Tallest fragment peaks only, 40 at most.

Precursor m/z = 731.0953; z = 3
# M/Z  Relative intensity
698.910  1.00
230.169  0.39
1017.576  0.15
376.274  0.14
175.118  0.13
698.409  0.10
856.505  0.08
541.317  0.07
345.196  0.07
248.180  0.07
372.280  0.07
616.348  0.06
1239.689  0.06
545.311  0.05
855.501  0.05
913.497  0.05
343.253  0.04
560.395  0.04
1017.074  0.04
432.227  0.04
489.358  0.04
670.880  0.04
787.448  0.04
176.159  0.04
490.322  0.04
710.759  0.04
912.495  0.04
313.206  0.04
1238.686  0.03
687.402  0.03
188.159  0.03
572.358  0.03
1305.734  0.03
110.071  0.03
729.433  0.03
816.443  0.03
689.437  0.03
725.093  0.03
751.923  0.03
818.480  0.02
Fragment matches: {"y1": 376.27, "y2": 489.36, "y3": 560.40, "y4": 689.44, "y5": 818.48, "b1": 345.20, "b2": 432.23, "b3": 545.31, "b4": 616.35, "b5": 729.43, "b7²⁺": 572.36, "b9²⁺": 687.40, "b10²⁺": 751.92, "b11²⁺": 816.44, "p-H2O³⁺": 725.09, "tag ion": 230.17}
Top candidate: (tmt)-DSLALGK(tmt)TEEEALK(tmt) - very high, 99%
Formula: C88[13C]12H170N19[15N]3O31; Intensity explained: 32%; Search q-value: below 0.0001; Order not shown by the fragments: G6-K7, T8-E9

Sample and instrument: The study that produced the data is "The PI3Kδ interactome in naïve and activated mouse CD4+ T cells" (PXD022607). The sample was sourced from Mus musculus. Recorded for this sample: material: CD4+ T cell blasts; extract: streptavidin affinity purification; mixed: p110δ-AviTag vs control pull-down, unstimulated vs TCR-stimulated. Digestion: trypsin. Fragmentation: HCD; instrument: Q Exactive Plus.